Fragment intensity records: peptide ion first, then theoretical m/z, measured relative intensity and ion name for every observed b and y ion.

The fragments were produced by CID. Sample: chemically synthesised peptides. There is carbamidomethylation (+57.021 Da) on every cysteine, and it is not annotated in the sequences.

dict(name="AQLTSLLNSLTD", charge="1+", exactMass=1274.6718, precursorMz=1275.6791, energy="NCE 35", peakList=[
    (662.336, 100, "y6"),
    (727.435, 170, "b7"),
    (841.478, 140, "b8"),
    (928.510, 370, "b9"),
    (963.499, 100, "y9"),
    (1041.594, 999, "b10"),
    (1076.583, 80, "y10"),
    (1142.642, 699, "b11")
])

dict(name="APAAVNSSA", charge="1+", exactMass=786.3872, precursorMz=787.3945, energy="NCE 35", peakList=[
    (240.134, 150, "b3"),
    (264.119, 20, "y3"),
    (311.171, 330, "b4"),
    (378.162, 70, "y4"),
    (410.240, 999, "b5"),
    (477.230, 250, "y5"),
    (524.283, 699, "b6"),
    (548.267, 250, "y6"),
    (611.315, 609, "b7"),
    (619.305, 80, "y7"),
    (698.347, 519, "b8"),
    (716.357, 170, "y8")
])

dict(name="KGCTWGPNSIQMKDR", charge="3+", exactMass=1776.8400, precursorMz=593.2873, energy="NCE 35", peakList=[
    (173.581, 34, "b3++"),
    (175.119, 68, "y1"),
    (209.624, 17, "y3++"),
    (275.144, 34, "y4++"),
    (290.146, 68, "y2"),
    (339.174, 68, "y5++"),
    (345.655, 34, "b6++"),
    (346.154, 51, "b3"),
    (394.181, 34, "b7++"),
    (395.716, 102, "y6++"),
    (418.241, 169, "y3"),
    (439.232, 102, "y7++"),
    (447.202, 186, "b4"),
    (451.203, 102, "b8++"),
    (494.719, 288, "b9++"),
    (496.253, 68, "y8++"),
    (544.779, 254, "y9++"),
    (549.281, 559, "y4"),
    (551.261, 102, "b10++"),
    (573.290, 339, "y10++"),
    (615.290, 102, "b11++"),
    (633.281, 102, "b5"),
    (666.330, 220, "y11++"),
    (677.340, 762, "y5"),
    (680.810, 34, "b12++"),
    (690.303, 203, "b6"),
    (716.854, 135, "y12++"),
    (787.356, 85, "b7"),
    (790.424, 254, "y6"),
    (796.869, 169, "y13++"),
    (802.371, 390, "b14++"),
    (825.380, 999, "y14++"),
    (877.456, 102, "y7"),
    (901.398, 85, "b8"),
    (988.431, 474, "b9"),
    (991.499, 34, "y8"),
    (1088.552, 34, "y9"),
    (1101.515, 85, "b10"),
    (1145.573, 34, "y10"),
    (1360.614, 17, "b12")
])

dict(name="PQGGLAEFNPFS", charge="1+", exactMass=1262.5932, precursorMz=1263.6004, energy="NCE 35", peakList=[
    (453.246, 30, "b5"),
    (464.214, 30, "y4"),
    (524.283, 80, "b6"),
    (611.282, 30, "y5"),
    (653.325, 210, "b7"),
    (740.325, 30, "y6"),
    (800.394, 380, "b8"),
    (811.362, 70, "y7"),
    (914.437, 999, "b9"),
    (924.446, 10, "y8"),
    (981.468, 40, "y9"),
    (1011.489, 120, "b10"),
    (1038.489, 160, "y10"),
    (1158.558, 559, "b11"),
    (1166.548, 20, "y11")
])

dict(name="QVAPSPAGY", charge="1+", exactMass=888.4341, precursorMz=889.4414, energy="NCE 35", peakList=[
    (407.193, 430, "y4"),
    (483.256, 50, "b5"),
    (494.225, 40, "y5"),
    (591.277, 999, "y6"),
    (651.346, 130, "b7"),
    (662.314, 519, "y7"),
    (708.367, 80, "b8")
])

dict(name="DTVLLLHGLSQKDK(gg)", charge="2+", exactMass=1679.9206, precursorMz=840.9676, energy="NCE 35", peakList=[
    (261.156, 120, "y1"),
    (316.150, 120, "b3"),
    (376.183, 250, "y2"),
    (396.734, 20, "b7++"),
    (425.245, 20, "b8++"),
    (429.234, 230, "b4"),
    (481.787, 30, "b9++"),
    (504.278, 220, "y3"),
    (513.770, 160, "y8++"),
    (525.303, 40, "b10++"),
    (542.318, 230, "b5"),
    (570.312, 50, "y9++"),
    (589.332, 20, "b11++"),
    (626.854, 100, "y10++"),
    (632.336, 60, "y4"),
    (653.380, 30, "b12++"),
    (655.403, 190, "b6"),
    (683.396, 220, "y11++"),
    (710.893, 180, "b13++"),
    (719.368, 519, "y5"),
    (732.930, 150, "y12++"),
    (783.454, 999, "y13++"),
    (792.461, 509, "b7"),
    (832.452, 809, "y6"),
    (849.483, 90, "b8"),
    (889.474, 869, "y7"),
    (962.567, 390, "b9"),
    (1026.533, 879, "y8"),
    (1049.599, 120, "b10"),
    (1139.617, 480, "y9"),
    (1177.658, 130, "b11"),
    (1252.701, 270, "y10"),
    (1305.753, 260, "b12"),
    (1365.785, 70, "y11"),
    (1420.779, 190, "b13")
])

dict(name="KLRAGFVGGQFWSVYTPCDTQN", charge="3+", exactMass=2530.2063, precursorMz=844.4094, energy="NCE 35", peakList=[
    (261.119, 20, "y2"),
    (337.211, 10, "b6++"),
    (386.745, 30, "b7++"),
    (398.287, 20, "b3"),
    (415.256, 20, "b8++"),
    (443.767, 30, "b9++"),
    (469.325, 40, "b4"),
    (477.194, 20, "y4"),
    (507.796, 50, "b10++"),
    (526.346, 20, "b5"),
    (581.330, 70, "b11++"),
    (637.225, 20, "y5"),
    (673.414, 10, "b6"),
    (674.370, 300, "b12++"),
    (717.886, 140, "b13++"),
    (734.277, 370, "y6"),
    (767.420, 509, "b14++"),
    (772.483, 70, "b7"),
    (829.504, 120, "b8"),
    (835.325, 589, "y7"),
    (848.952, 70, "b15++"),
    (886.526, 30, "b9"),
    (899.475, 999, "b16++"),
    (948.002, 50, "b17++"),
    (998.388, 170, "y8"),
    (1014.584, 60, "b10"),
    (1028.017, 250, "b18++"),
    (1085.531, 280, "b19++"),
    (1097.457, 40, "y9"),
    (1136.054, 569, "b20++"),
    (1145.521, 300, "y20++"),
    (1161.653, 40, "b11"),
    (1184.489, 110, "y10"),
    (1200.084, 839, "b21++"),
    (1202.063, 140, "y21++"),
    (1370.568, 20, "y11")
])

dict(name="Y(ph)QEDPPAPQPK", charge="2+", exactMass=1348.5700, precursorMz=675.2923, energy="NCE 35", peakList=[
    (244.166, 60, "y2"),
    (372.224, 370, "y3"),
    (469.277, 230, "y4"),
    (501.138, 70, "b3"),
    (540.314, 20, "y5"),
    (616.165, 619, "b4"),
    (637.367, 70, "y6"),
    (713.218, 20, "b5"),
    (734.420, 999, "y7"),
    (849.446, 180, "y8"),
    (881.308, 210, "b7"),
    (978.360, 210, "b8"),
    (1106.419, 130, "b9")
])